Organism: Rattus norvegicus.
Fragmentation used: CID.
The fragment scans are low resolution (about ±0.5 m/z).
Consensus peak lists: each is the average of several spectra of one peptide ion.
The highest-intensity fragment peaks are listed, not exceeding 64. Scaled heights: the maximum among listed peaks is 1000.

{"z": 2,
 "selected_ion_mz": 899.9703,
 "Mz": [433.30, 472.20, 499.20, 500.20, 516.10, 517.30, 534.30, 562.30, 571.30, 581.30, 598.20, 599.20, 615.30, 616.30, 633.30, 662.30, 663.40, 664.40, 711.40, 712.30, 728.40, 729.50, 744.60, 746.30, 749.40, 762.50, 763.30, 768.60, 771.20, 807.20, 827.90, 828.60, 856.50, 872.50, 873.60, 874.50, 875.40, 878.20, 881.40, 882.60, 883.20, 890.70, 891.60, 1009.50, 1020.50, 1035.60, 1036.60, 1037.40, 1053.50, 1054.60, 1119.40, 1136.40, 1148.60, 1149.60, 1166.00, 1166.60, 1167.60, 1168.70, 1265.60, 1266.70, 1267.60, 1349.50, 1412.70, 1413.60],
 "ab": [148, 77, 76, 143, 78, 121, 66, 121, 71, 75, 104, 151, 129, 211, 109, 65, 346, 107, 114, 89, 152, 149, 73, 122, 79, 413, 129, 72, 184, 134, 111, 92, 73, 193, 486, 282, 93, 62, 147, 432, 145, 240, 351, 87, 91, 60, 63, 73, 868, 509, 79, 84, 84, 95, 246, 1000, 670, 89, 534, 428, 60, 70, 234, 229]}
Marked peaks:
- 433.30: y4
- 516.10: b5-H2O
- 517.30: b5-NH3
- 534.30: b5
- 562.30: y5
- 615.30: b6-H2O
- 616.30: b6-NH3
- 633.30: b6
- 663.40: y6
- 664.40: y6 isotope
- 728.40: b7-H2O
- 744.60: y7-H2O
- 746.30: b7
- 762.50: y7
- 771.20: y13 2+
- 827.90: y14 2+
- 856.50: y15 2+
- 872.50: y8-H2O
- 1020.50: b9-NH3
- 1035.60: y9-H2O
- 1036.60: y9-NH3
- 1037.40: b9
- 1053.50: y9
- 1054.60: y9 isotope
- 1119.40: b10-NH3
- 1136.40: b10
- 1148.60: y10-H2O
- 1149.60: y10-NH3
- 1166.60: y10
- 1167.60: y10 isotope
- 1265.60: y11
- 1266.70: y11 isotope
- 1349.50: b12-NH3
- 1412.70: y12
- 1413.60: y12 isotope
Assignment: SGNQFVLYQVTEGTKK [0.99]
Calculated monoisotopic mass: 1797.9261 Da; Protein's organism: Rattus norvegicus